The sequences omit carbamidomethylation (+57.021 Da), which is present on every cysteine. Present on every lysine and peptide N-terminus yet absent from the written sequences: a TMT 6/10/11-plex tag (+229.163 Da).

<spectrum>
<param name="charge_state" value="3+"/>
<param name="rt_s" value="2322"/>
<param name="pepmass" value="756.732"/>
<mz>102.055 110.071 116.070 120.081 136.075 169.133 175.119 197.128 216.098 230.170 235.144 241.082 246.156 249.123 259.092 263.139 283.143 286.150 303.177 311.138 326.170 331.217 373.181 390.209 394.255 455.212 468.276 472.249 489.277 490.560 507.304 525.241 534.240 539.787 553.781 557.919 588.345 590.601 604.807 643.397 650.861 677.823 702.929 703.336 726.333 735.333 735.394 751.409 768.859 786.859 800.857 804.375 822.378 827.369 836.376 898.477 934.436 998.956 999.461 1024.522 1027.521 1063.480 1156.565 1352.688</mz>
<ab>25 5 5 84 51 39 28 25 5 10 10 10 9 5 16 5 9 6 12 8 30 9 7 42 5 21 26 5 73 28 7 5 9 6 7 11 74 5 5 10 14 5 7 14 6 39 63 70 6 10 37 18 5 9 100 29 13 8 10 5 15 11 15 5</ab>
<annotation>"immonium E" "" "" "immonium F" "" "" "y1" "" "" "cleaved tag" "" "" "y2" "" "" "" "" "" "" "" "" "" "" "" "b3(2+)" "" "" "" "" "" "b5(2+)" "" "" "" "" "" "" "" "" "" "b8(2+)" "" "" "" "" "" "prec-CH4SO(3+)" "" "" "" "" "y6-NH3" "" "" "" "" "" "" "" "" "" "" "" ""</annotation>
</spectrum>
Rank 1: AEKPEATDFWLM(ox)EAR [very likely, 90%]
Monoisotopic mass: 2267.1662 Da
Bond coverage: 5 of 14
Order not fixed by the main ion series: A1-K3, P4-E5, A6-D8, F9-E13

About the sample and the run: The sample derives from Oceanidesulfovibrio marinus. Sample conditions: run type: fraction series; strain: CS1; material: cells. Enzyme used for proteolysis: trypsin. Note that the data were acquired on Q Exactive Plus with HCD fragmentation.